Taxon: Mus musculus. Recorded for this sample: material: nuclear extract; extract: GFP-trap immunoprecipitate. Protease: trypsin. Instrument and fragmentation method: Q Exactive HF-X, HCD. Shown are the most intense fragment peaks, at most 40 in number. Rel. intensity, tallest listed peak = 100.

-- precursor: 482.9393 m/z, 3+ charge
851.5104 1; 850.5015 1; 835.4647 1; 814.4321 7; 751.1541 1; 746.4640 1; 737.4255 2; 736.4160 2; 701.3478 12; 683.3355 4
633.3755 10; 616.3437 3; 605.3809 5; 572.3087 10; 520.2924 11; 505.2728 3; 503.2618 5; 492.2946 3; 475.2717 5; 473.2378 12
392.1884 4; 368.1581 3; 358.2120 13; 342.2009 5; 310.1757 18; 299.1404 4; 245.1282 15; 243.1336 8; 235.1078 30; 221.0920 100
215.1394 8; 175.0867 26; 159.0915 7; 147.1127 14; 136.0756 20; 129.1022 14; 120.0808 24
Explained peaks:
- imm F, 120.0808
- imm Y, 136.0756
- y2, 310.1757
- y1-H2O, 129.1022
- y1, 147.1127
- internal-PFI, 358.2120
- y5, 701.3478
- y3, 473.2378
- b4, 520.2924
- b5, 633.3755
- y4, 572.3087
- y6, 814.4321
- b4-NH3, 503.2618
- a5, 605.3809
- internal-LEV, 342.2009
- y5-H2O, 683.3355
- a4, 492.2946
- b5-NH3, 616.3437
- b6, 746.4640
Peptide: KFPFILEVYYK
Probability: 99%
Modified residues: none
Chemical formula: C75H107N13O16
Calculated monoisotopic mass: 1445.7959 Da
Mass error: +0.1 ppm
Share of listed intensity explained: 46%
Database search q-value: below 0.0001
Species: Mus musculus
Observed mass: 1445.796 Da
Order not shown by the fragments: K1-F4